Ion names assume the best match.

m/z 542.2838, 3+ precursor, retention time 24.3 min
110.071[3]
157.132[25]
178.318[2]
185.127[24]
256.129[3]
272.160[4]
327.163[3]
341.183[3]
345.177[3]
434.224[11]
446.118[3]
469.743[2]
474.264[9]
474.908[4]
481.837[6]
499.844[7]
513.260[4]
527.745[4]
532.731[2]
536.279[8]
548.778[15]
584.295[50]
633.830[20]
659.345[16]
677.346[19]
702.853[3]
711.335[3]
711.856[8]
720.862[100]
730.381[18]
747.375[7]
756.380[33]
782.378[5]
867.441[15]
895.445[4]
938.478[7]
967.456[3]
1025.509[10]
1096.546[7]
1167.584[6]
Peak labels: 474.26 [y4]; 659.35 [y6]; 730.38 [y7]; 867.44 [y8]; 434.22 [y8++]; 938.48 [y9]; 469.74 [y9++]; 1025.51 [y10]; 513.26 [y10++]; 1096.55 [y11]; 548.78 [y11++]; 1167.58 [y12]; 584.30 [y12++]; 633.83 [y13++]; 677.35 [y14++]; 720.86 [y15++]; 756.38 [y16++]; 185.13 [b2]; 272.16 [b3]; 711.86 [y15-H2O++]; 747.38 [y16-H2O++]; 341.18 [b4-H2O]; 157.13 [a2]; 536.28 [precursor-H2O+++]; 327.16 [internal QPT]; 345.18 [internal ASSV]; 110.07 [immonium H]
Top candidate: LASSVAASAHAGQPTTR, 99%
Monoisotopic mass: 1623.8329 Da; Mass error: -2.0 ppm; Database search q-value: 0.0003; Species: Rhodotorula toruloides

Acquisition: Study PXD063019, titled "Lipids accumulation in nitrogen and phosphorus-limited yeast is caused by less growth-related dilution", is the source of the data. The study's record names Yarrowia lipolytica and Rhodotorula toruloides. Recorded for this sample: strain: IFO0880; material: cells; method: label-free data-dependent acquisition, Orbitrap Fusion Lumos. Protease: trypsin. Fragmentation method: HCD.